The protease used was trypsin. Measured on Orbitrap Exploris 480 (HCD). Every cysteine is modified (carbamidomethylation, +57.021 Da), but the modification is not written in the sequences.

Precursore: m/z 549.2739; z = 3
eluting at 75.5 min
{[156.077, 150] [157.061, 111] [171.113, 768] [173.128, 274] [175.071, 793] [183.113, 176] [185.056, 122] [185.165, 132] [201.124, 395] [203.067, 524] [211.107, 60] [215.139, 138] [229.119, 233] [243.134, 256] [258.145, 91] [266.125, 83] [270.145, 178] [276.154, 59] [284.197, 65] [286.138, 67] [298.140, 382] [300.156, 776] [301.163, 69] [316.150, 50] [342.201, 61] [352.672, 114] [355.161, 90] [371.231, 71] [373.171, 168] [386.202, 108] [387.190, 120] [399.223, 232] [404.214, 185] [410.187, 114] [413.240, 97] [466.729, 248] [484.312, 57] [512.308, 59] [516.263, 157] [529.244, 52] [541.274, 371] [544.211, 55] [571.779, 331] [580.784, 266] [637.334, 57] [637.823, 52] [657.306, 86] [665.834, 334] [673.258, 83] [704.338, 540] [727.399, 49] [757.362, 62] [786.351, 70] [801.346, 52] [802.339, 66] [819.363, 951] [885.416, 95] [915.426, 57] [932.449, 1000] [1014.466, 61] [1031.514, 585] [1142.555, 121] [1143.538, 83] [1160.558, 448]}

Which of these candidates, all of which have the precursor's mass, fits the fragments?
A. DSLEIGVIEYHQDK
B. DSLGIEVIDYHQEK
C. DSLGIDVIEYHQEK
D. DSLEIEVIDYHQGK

DSLGIEVIDYHQEK, listed as B. In terms of matched b and y ions, the counts are 9 for A, 17 for B, 12 for C and 3 for D.

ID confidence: very strong, 99%
Fragment matches: 171.11 [int(LG)], 173.13 [int(SL-28)], 175.07 [a2], 183.11 [int(SL-18)], 185.06 [b2-18], 201.12 [int(SL)], 203.07 [b2], 211.11 [int(EV-18)], 215.14 [int(IE-28)], 229.12 [int(EV)], 243.13 [int(IE)], 258.15 [y2-18], 266.13 [int(HQ)], 276.15 [y2], 284.20 [int(LGI)], 298.14 [b3-18], 300.16 [int(GIE)], 316.15 [b3], 342.20 [int(IEV)], 352.67 [y5(2+)], 355.16 [b4-18], 371.23 [int(SLGI)], 373.17 [b4], 386.20 [y3-18], 387.19 [y3-17], 399.22 [int(GIEV)], 404.21 [y3], 410.19 [y6(2+)], 413.24 [int(LGIE)], 466.73 [y7(2+)], 516.26 [y8(2+)], 529.24 [int(IDYH)], 541.27 [y4], 571.78 [y9-18(2+)], 580.78 [y9(2+)], 665.83 [y11(2+)], 704.34 [y5], 801.35 [y6-18], 802.34 [y6-17], 819.36 [y6], 915.43 [y7-17], 932.45 [y7], 1031.51 [y8], 1142.56 [y9-18], 1143.54 [y9-17], 1160.56 [y9]